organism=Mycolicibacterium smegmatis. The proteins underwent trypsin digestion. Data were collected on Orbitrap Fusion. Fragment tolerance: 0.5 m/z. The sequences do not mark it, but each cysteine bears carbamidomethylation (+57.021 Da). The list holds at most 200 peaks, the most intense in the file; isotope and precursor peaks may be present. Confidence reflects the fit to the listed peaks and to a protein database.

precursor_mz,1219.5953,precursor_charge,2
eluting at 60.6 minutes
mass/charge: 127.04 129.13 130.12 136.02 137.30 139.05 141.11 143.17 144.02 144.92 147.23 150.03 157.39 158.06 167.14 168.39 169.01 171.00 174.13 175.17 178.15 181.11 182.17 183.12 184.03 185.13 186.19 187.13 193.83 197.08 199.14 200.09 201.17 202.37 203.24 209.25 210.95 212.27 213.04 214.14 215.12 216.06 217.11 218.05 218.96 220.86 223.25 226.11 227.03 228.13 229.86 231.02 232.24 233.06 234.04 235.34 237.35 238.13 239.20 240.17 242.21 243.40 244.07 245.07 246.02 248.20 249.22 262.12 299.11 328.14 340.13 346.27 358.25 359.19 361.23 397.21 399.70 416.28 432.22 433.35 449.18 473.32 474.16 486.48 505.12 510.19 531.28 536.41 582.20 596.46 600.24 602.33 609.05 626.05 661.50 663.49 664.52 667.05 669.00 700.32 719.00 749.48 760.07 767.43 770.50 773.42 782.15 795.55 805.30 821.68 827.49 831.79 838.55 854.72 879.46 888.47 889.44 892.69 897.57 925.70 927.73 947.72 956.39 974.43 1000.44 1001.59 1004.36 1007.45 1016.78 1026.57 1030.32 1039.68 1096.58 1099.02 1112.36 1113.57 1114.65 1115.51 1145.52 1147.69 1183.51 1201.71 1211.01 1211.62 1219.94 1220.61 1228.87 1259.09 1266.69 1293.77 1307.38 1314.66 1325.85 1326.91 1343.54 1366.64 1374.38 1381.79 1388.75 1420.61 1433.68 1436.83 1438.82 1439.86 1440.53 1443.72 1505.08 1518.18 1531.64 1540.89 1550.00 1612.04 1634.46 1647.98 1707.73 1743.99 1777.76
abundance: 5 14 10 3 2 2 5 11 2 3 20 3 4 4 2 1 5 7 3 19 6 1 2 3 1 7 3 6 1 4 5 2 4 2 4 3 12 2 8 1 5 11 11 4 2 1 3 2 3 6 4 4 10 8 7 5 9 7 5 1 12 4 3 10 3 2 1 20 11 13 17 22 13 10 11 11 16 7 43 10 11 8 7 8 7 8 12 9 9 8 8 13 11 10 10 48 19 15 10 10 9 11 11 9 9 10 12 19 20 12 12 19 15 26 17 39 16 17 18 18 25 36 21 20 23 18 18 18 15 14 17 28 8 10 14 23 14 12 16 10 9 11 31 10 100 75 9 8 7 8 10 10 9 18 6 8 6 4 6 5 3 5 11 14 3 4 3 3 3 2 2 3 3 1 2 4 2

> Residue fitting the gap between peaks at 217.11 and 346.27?
The residue matching the gap of 129.16 is glutamate (E), residue mass 129.04.

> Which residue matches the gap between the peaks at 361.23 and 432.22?
Delta = 70.99; match: alanine (A) (residue mass 71.04).

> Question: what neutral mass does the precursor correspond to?
Computed: 2437.176 Da. Method: (m/z − 1.00728) × 2.

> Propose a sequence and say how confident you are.
TDELDSTHTPVFHQVEGLAVDK
Match probability: 99%

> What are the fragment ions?
y4 at 432.22 | b19(2+) at 1039.68 | b9 at 1000.44 | b3 at 346.27 | y1 at 147.23 | y2 at 262.12 | b9 iso1 at 1001.59 | y1-H2O at 129.13 | y6 at 602.33 | b3-H2O at 328.14 | y13 at 1438.82 | b2 at 217.11 | y3 at 361.23 | y4 iso1 at 433.35 | y14(2+) at 770.50 | b12 at 1343.54 | b2-H2O at 199.14 | y2-H2O at 244.07 | b15 at 1707.73

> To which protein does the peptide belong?
Phenylalanine--tRNA ligase alpha subunit (pheS, I7FN65), residues 217 to 238.